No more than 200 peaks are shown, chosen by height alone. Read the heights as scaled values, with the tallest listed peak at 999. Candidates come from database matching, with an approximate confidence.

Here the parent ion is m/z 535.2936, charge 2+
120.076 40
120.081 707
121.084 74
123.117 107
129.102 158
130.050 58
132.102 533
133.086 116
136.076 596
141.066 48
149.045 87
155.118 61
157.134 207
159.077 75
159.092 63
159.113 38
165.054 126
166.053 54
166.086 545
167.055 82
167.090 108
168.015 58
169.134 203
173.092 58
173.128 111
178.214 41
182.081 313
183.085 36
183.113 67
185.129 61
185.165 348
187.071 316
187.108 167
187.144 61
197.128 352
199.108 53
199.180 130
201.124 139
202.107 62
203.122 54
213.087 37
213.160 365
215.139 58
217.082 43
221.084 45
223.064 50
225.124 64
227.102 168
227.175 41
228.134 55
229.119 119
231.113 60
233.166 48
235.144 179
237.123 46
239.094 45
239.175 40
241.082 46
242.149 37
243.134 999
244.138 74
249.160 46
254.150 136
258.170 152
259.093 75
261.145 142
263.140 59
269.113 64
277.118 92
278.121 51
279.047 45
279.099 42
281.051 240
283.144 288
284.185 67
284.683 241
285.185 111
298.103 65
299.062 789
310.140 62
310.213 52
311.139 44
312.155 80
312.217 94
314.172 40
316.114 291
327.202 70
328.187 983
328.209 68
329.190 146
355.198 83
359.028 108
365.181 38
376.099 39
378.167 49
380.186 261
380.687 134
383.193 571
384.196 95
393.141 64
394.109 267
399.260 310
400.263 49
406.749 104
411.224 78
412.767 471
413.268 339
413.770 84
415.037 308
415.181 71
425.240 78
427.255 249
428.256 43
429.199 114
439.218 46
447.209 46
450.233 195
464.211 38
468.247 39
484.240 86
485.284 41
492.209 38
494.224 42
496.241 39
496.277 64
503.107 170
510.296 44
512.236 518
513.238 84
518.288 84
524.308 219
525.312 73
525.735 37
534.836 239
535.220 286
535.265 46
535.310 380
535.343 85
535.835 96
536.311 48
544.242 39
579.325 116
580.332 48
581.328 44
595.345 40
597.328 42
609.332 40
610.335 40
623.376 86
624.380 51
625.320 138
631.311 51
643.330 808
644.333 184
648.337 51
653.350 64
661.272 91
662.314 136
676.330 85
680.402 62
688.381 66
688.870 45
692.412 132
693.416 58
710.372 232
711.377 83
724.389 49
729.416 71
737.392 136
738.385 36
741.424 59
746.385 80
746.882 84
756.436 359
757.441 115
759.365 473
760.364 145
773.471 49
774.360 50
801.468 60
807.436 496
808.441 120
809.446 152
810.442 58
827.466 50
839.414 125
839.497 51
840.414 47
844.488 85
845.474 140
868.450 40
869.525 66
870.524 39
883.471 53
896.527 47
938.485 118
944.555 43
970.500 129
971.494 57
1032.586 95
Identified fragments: y1 at 132.102, y2 at 261.145, y4 at 447.209, y6 at 643.330, b2 at 213.160, b3 at 328.187, b4 at 427.255, b5 at 524.308, b6 at 623.376, b7 at 680.402, b8 at 809.446, b9 at 938.485, y2-H2O at 243.134, y4-H2O at 429.199, y6-H2O at 625.320, y7-H2O at 724.389, y8-H2O at 839.414, a2 at 185.165, a4 at 399.260, internal PVG at 254.150, internal GEE-H2O at 298.103, internal DVP at 312.155, internal VDV at 314.172, internal GEE at 316.114, internal PVGE at 383.193, internal VDVP at 411.224, internal VGEE at 415.181, internal PVGEE at 512.236, y2-H2O 13C at 244.138, b3 13C at 329.190, internal PVGE 13C at 384.196, a4 13C at 400.263, b4 13C at 428.256, internal PVGEE 13C at 513.238, b5 13C at 525.312, b6 13C at 624.380, y6 13C at 644.333, y8-H2O 13C at 840.414
What it could be:
1. IVDVPVGEEL, 99%
Intensity explained: 31%
Bond coverage: 8 of 9
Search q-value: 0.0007
Organism: Homo sapiens
Likely co-fragmented peptide: VYDLSIRGF [z=2] - y1 at 166.086, b2 at 263.140, b3 at 378.167, y5 at 579.325, y6 at 692.412, y7 at 807.436, y8 at 970.500

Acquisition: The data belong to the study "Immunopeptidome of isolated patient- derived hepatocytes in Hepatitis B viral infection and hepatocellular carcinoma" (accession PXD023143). Species sampled: Homo sapiens. Conditions of this sample: extract: HLA-I bound peptides (immunoprecipitation). Protease digestion: not performed. Setup: Orbitrap Fusion Lumos, HCD.